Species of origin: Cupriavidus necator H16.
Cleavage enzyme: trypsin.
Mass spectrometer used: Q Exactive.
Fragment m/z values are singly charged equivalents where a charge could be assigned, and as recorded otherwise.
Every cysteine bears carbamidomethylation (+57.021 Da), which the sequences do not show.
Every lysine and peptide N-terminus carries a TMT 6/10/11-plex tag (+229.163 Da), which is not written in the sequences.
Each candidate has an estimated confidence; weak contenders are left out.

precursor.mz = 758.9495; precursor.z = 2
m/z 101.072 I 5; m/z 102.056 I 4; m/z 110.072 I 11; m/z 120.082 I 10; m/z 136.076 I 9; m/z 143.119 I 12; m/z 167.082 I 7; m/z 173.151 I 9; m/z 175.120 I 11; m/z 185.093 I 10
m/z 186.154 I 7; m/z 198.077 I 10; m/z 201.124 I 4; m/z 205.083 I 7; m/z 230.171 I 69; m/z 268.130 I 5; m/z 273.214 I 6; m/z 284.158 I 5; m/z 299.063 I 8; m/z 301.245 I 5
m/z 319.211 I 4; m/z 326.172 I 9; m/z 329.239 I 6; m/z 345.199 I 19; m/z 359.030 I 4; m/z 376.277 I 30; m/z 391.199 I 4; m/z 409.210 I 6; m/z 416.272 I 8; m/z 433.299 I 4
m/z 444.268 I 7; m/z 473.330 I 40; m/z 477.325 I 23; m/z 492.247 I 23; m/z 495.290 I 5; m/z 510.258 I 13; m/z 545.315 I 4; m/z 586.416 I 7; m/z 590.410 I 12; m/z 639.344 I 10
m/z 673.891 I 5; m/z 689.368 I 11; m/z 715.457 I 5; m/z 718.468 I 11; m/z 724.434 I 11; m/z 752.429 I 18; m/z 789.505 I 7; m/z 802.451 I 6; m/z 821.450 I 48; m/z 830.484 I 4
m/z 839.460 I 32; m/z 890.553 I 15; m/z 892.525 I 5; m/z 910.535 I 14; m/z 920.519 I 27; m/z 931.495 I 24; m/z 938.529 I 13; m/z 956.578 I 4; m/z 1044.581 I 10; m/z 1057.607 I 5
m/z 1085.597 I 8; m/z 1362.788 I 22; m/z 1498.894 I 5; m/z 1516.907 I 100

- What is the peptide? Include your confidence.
  DVTGSIELPK - 99%

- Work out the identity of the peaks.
  1516.907: prec, 230.171: whole tag, 473.330: y2, 376.277: y1, 931.495: b7, 345.199: b1, 689.368: b5, 1044.581: b8, 416.272: a2, 586.416: y3, 444.268: b2, 802.451: b6, 715.457: y4, 545.315: b3, 102.056: E immonium

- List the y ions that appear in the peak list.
  y1, y2, y3 and y4.

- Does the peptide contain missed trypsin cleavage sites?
  No missed sites.

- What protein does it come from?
  Elongation factor Tu (tuf1, Q0K5Z9), residues 339 to 348.

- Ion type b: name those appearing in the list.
  b1, b2, b3, b5, b6, b7 and b8.